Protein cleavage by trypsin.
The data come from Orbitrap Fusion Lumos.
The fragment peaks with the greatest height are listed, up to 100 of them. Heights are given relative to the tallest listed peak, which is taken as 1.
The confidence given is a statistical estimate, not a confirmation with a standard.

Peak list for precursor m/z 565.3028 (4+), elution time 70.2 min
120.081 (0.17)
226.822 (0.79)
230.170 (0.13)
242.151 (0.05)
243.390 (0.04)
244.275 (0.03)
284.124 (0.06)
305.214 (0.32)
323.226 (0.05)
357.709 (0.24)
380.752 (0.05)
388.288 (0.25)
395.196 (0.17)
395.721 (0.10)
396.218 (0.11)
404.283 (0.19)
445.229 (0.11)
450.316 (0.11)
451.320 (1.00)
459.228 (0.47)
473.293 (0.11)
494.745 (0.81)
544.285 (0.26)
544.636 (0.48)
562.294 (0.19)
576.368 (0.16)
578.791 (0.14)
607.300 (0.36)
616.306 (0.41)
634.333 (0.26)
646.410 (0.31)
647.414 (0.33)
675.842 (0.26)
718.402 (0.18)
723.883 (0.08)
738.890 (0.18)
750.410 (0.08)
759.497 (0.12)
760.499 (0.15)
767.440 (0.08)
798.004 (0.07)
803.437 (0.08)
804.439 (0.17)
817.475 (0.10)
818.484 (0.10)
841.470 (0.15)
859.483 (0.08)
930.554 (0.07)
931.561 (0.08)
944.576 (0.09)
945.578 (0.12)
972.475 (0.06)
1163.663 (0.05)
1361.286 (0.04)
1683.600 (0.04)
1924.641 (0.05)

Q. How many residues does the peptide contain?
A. Its length is 15 residues.

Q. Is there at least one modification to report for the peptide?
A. Yes, it is modified: a TMTpro tag on the N-terminus and a TMTpro tag on K15.

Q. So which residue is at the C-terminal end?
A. Lysine, written K.

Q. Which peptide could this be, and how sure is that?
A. (+304.21)-TMHDQAVSGFIANMK(+304.21)
Certainty: almost certain, 99%

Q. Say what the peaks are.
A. 120.081: imm(F), 305.214: whole tag, 395.196: b4 2+, 451.320: y1, 459.228: b5 2+, 494.745: b6 2+, 578.791: b8-H2O 2+, 607.300: b9-H2O 2+, 616.306: b9 2+, 750.410: y4-NH3, 767.440: y4
Further peaks fit a co-eluting peptide: (+304.21)-VIELQGIAGTSAAR, charge 3, m/z 564.00; its peaks: 562.294: y6, 646.410: b3, 759.497: b4, 803.437: y9, 944.576: b6